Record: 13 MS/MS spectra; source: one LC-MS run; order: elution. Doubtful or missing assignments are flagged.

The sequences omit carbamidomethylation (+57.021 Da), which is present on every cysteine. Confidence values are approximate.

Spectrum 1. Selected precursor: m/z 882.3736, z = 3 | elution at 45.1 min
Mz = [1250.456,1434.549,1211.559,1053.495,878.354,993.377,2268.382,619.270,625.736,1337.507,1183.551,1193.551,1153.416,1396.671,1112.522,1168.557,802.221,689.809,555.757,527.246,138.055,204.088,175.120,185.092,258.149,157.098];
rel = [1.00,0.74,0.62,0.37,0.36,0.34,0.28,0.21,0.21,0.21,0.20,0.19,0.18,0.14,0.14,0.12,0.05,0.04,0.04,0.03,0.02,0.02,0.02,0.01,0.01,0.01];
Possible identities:
1) SPESRPQEAAGTPSPCDGSDGEEER - 0.90
Ions assigned: 157.098 is a2, 175.120 is y1, 185.092 is b2, 527.246 is b10++, 555.757 is b11++, 619.270 is y5, 625.736 is y11++, 689.809 is b14-NH3++, 878.354 is y8, 993.377 is y9, 1053.495 is b10, 1153.416 is y10, 1193.551 is b12-H2O, 1211.559 is b12, 1250.456 is y11, 1337.507 is y12, 1434.549 is y13

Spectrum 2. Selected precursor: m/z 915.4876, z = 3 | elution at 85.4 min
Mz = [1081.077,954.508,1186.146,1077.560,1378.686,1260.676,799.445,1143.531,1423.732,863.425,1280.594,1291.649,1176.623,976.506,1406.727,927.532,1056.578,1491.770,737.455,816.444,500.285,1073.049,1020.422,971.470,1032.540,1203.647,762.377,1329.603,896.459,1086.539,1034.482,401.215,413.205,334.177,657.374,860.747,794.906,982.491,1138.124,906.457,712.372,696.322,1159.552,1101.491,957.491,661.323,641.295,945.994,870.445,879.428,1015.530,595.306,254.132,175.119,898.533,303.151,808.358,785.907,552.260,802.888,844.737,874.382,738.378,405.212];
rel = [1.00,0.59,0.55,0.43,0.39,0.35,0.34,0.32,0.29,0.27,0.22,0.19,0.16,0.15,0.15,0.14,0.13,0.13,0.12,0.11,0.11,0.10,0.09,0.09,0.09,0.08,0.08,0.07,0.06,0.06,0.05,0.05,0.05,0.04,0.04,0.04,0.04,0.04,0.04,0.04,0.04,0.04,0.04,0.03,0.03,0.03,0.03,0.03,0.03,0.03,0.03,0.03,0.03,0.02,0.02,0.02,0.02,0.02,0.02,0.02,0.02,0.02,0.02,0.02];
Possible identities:
1) TNSAPLPGVPSAGLSPGQRPVGATQQTR - 0.90
Ions assigned: 175.119 is y1, 738.378 is b8, 945.994 is y19-NH3++, 954.508 is y19++, 1032.540 is y21++, 1056.578 is b23++, 1081.077 is y22++, 1186.146 is y24++
Likely also present: GIYAYGFEKPSAIQQR [z=2] - 334.177 is b3, 405.212 is b4, 799.445 is y7, 927.532 is y8, 1203.647 is y10, 1260.676 is y11, 1423.732 is y12

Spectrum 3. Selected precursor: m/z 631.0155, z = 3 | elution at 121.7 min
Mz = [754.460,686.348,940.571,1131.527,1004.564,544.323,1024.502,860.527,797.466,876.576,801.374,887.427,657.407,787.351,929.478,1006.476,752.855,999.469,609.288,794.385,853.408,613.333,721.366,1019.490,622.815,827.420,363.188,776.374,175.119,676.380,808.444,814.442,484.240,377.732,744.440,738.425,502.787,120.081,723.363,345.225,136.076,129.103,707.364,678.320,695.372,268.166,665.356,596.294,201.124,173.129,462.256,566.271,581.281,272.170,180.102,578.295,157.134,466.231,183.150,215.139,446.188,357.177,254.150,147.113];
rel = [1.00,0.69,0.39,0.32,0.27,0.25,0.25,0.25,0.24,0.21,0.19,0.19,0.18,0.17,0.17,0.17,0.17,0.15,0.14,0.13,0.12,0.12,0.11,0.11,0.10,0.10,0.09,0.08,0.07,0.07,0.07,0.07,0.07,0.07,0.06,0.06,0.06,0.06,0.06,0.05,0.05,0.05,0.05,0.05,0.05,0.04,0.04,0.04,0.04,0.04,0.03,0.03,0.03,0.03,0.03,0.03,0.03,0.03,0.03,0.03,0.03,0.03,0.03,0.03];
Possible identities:
1) ETGKPPEVGELPLGVVNR - 0.90
Ions assigned: 175.119 is y1, 268.166 is int PLG, 377.732 is y7++, 544.323 is y5, 609.288 is int PPEVGE, 657.407 is y6, 665.356 is b13-H2O++, 721.366 is b7-H2O, 738.425 is y14++, 754.460 is y7, 1006.476 is b10-H2O, 1024.502 is b10
Likely also present: LASLMELSDKDPEDAVR [z=3] - 345.225 is y3, 686.348 is y6, 801.374 is y7, 929.478 is y8, 1131.527 is y10

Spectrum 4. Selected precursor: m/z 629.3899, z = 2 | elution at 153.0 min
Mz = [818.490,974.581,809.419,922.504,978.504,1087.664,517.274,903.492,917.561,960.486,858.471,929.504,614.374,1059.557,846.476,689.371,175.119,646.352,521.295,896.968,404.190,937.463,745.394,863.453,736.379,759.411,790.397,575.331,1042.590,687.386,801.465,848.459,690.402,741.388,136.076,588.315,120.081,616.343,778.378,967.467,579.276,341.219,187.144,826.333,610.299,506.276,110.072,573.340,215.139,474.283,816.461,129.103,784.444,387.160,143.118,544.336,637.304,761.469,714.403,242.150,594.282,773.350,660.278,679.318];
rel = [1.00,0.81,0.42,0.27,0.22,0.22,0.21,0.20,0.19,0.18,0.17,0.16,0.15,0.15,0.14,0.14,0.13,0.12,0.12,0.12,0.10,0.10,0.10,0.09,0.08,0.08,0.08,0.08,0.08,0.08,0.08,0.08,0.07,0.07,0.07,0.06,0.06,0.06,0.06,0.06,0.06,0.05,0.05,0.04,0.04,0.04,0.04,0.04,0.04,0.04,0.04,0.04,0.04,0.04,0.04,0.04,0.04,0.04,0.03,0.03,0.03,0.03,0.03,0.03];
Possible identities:
1) GLLGVGFLRPTK - 0.90
Ions assigned: 120.081 is F immonium, 129.103 is y1-H2O, 143.118 is a2, 341.219 is b4, 474.283 is int GFLR, 544.336 is y10++, 761.469 is y6, 801.465 is y7-NH3, 818.490 is y7, 917.561 is y8, 974.581 is y9, 1087.664 is y10

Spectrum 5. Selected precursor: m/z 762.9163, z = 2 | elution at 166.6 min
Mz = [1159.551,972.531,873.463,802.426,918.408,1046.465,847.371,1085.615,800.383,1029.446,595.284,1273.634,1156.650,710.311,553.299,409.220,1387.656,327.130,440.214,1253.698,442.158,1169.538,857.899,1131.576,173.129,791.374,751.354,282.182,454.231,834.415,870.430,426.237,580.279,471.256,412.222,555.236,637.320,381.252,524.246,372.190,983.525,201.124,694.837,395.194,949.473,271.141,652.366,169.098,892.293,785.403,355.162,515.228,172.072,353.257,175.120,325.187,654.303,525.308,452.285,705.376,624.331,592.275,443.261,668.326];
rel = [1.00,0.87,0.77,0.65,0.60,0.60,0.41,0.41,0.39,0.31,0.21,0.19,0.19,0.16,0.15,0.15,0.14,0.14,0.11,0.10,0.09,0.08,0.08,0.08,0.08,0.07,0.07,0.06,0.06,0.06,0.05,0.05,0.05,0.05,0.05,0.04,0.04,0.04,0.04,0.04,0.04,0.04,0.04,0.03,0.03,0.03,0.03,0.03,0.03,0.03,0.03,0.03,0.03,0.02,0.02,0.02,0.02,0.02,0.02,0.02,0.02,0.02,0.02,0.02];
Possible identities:
1) VGDPALVAPLLCGSR - 0.99
Ions assigned: 175.120 is y1, 282.182 is int PAL, 381.252 is int PALV, 412.222 is a5, 440.214 is b5, 452.285 is int PALVA, 525.308 is a6, 553.299 is b6, 652.366 is b7, 705.376 is y6, 785.403 is y7-NH3, 802.426 is y7, 873.463 is y8, 972.531 is y9, 1085.615 is y10, 1156.650 is y11, 1253.698 is y12
Likely also present: SLGNVVDPNDILQAHDADSFR [z=3] - 201.124 is b2, 372.190 is b4, 409.220 is y3, 471.256 is b5, 524.246 is y4, 595.284 is y5, 710.311 is y6, 847.371 is y7, 918.408 is y8, 1046.465 is y9, 1159.551 is y10, 1387.656 is y12

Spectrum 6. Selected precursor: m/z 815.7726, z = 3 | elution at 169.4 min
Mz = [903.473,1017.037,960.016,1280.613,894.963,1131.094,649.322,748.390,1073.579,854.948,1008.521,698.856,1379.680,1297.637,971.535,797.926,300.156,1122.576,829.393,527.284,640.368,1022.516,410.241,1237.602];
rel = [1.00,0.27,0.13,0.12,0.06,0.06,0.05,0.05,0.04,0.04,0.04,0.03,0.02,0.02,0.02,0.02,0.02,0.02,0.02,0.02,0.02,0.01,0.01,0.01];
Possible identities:
1) ALDINLPNVVVPSAGRPSNNQNR - 0.99
Ions assigned: 300.156 is b3, 410.241 is int PNVV, 527.284 is b5, 640.368 is b6, 649.322 is y12++, 698.856 is y13++, 748.390 is y14++, 797.926 is y15++, 829.393 is y7, 854.948 is y16++, 894.963 is y17-NH3++, 903.473 is y17++, 960.016 is y18++, 1008.521 is y19-NH3++, 1017.037 is y19++, 1073.579 is y20++, 1122.576 is y21-NH3++, 1131.094 is y21++, 1280.613 is y12-NH3, 1297.637 is y12, 1379.680 is y13-NH3

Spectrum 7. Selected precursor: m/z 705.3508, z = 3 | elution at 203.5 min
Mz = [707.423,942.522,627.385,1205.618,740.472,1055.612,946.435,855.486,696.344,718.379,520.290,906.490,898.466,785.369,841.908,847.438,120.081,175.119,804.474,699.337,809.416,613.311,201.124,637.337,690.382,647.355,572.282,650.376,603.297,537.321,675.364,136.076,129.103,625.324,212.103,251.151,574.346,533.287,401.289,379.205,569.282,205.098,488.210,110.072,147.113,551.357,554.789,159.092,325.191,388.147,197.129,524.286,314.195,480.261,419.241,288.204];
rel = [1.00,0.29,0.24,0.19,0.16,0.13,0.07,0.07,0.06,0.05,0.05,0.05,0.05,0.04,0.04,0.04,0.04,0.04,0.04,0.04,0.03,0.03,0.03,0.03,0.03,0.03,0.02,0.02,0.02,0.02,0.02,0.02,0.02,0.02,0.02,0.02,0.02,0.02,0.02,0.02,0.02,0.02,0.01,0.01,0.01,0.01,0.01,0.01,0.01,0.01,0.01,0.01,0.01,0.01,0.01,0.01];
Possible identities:
1) GDSGAGADASAAQLSDIPELLR - 0.90
Ions assigned: 175.119 is y1, 288.204 is y2, 314.195 is y5++, 388.147 is b5, 401.289 is y3, 627.385 is y5, 740.472 is y6, 942.522 is y8, 1055.612 is y9

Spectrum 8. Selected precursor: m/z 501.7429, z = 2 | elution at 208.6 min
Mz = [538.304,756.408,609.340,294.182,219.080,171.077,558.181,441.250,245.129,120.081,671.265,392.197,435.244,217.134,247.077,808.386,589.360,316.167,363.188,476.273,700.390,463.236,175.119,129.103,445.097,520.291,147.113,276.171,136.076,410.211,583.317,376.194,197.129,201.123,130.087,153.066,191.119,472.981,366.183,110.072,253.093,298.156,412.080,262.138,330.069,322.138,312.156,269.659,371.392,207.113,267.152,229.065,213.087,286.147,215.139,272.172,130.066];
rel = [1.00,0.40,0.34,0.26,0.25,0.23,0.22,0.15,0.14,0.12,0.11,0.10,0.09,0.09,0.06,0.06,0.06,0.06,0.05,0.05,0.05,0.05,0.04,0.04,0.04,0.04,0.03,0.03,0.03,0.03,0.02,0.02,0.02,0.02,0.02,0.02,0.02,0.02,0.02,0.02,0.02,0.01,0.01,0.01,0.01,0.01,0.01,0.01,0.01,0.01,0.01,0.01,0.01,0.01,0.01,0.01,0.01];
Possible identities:
1) DMFAPFFK - 0.99
Ions assigned: 120.081 is F immonium, 129.103 is y1-H2O, 130.087 is y1-NH3, 147.113 is y1, 217.134 is int PF-CO, 219.080 is a2, 229.065 is b2-H2O, 245.129 is int PF, 247.077 is b2, 269.659 is y4++, 276.171 is y2-H2O, 294.182 is y2, 316.167 is int FAP, 392.197 is int PFF, 441.250 is y3, 463.236 is int FAPF, 520.291 is y4-H2O, 538.304 is y4, 609.340 is y5, 756.408 is y6

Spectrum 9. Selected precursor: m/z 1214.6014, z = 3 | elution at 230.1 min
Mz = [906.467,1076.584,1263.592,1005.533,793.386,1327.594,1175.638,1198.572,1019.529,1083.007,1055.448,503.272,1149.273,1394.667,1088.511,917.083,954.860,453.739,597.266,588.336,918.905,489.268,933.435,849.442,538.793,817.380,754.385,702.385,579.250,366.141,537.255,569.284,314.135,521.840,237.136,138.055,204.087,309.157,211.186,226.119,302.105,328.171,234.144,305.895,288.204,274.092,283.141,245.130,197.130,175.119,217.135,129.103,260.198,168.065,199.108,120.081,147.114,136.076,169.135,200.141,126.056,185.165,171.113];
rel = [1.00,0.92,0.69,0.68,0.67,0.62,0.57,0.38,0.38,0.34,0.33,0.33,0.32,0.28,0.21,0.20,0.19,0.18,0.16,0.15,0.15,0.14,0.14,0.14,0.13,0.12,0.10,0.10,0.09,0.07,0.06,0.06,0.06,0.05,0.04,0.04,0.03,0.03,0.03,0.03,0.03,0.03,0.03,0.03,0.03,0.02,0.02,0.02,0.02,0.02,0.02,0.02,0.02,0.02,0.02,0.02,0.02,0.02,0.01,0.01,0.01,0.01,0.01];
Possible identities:
1) VHSEGSPVIVAVVNSSPTDPQTIEDSM[+15.9949]NFVDNLK - 0.90
Ions assigned: 120.081 is F immonium, 129.103 is y1-H2O, 147.114 is y1, 169.135 is int PV-CO, 171.113 is int VA, 197.130 is int PV, 199.108 is int PT, 226.119 is int PQ, 237.136 is b2, 260.198 is y2, 314.135 is int PTD, 453.739 is b9++, 489.268 is y4, 503.272 is b10++, 538.793 is b11++, 579.250 is b6-H2O, 588.336 is y5, 597.266 is b6, 793.386 is b8, 849.442 is y7, 906.467 is b9, 1005.533 is b10, 1076.584 is b11, 1175.638 is b12, 1263.592 is y11-CH4SO, 1327.594 is y11

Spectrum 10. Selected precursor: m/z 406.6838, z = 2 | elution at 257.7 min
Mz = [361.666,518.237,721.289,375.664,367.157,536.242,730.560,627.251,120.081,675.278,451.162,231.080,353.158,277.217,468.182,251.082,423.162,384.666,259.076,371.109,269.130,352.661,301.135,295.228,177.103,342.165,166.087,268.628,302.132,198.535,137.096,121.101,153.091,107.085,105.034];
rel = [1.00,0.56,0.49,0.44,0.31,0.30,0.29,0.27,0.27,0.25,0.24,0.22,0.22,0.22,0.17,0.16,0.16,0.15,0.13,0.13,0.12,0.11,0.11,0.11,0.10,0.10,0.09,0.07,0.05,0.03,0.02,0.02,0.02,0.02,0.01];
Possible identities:
1) SM[+15.9949]TSQSR - 0.60
Ions assigned: 423.162 is b4

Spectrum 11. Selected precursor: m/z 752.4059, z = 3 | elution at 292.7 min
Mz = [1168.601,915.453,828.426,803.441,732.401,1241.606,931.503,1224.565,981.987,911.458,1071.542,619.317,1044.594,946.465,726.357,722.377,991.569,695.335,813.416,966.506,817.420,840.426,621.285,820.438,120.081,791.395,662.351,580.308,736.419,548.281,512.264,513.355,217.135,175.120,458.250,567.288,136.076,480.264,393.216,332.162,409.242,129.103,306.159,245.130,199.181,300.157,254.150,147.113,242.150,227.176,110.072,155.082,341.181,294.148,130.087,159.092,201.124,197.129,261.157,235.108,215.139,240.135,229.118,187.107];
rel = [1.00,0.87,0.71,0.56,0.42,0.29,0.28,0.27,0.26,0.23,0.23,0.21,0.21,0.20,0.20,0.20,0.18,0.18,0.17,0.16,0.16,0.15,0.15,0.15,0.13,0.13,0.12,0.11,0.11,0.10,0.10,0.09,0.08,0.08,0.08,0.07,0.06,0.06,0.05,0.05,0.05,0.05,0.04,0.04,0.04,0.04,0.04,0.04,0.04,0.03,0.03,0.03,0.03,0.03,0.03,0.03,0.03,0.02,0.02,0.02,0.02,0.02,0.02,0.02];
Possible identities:
1) ILVEAIEFATPGVSPLCPWR - 0.90
Ions assigned: 120.081 is F immonium, 159.092 is W immonium, 175.120 is y1, 199.181 is a2, 227.176 is b2, 254.150 is int PGV, 300.157 is int VEA, 341.181 is int PGVS, 458.250 is y3, 828.426 is y6, 915.453 is y7, 1071.542 is y9, 1168.601 is y10

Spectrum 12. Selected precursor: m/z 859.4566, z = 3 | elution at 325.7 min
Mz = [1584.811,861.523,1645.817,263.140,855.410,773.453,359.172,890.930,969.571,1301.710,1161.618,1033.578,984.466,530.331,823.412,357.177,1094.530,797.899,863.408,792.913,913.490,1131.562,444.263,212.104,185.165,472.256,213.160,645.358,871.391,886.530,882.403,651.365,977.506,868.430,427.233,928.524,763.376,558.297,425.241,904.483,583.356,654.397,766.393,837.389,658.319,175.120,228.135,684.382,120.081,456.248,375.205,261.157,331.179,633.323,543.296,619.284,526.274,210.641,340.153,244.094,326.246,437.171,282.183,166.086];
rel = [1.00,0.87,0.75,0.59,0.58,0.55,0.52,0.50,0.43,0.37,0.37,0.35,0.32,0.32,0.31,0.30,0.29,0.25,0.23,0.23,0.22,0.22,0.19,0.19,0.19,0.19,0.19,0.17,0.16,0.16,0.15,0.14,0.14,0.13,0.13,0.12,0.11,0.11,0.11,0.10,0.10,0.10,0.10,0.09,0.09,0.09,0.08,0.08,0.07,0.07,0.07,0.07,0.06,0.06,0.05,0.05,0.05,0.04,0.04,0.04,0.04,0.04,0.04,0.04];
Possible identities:
1) VILPNFLANGGDGFQM[+15.9949]IKDELLR - 0.90
Ions assigned: 120.081 is F immonium, 175.120 is y1, 185.165 is a2, 213.160 is b2, 326.246 is b3, 530.331 is y4, 645.358 is y5, 773.453 is y6, 797.899 is y14++, 886.530 is y7, 969.571 is y8-CH4SO, 1033.578 is y8

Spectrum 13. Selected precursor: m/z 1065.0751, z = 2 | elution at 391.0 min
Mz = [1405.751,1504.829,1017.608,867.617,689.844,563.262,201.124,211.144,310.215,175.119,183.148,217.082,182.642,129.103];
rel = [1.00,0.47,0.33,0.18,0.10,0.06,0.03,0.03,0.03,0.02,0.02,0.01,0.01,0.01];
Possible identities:
1) DLADPLVMQELVEAFLVAR - 0.60
Ions assigned: 175.119 is y1, 183.148 is int PL-CO, 201.124 is a2, 211.144 is int PL, 310.215 is int PLV, 1017.608 is y9, 1405.751 is y12, 1504.829 is y13

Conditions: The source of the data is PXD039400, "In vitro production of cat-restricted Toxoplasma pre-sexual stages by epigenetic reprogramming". Species in the dataset: Homo sapiens and Toxoplasma gondii RH. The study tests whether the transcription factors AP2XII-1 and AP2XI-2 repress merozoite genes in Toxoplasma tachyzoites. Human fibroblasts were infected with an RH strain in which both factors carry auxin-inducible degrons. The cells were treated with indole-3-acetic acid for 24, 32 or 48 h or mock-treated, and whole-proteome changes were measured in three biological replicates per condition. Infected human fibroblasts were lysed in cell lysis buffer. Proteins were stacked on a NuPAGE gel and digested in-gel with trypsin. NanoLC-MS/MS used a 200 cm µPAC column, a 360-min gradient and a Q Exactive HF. Sample details: strain: RH AP2XII-1 mAID / AP2XI-2 mAID; material: infected human foreskin fibroblast cells; genotype: AP2XII-1 and AP2XI-2 conditional double knockdown (auxin-inducible degron); treatment: indole-3-acetic acid (AP2 depletion); time: 48 h; medium: DMEM with 10% fetal bovine serum. Peptides were produced with trypsin as the protease. MS/MS acquired on Q Exactive HF.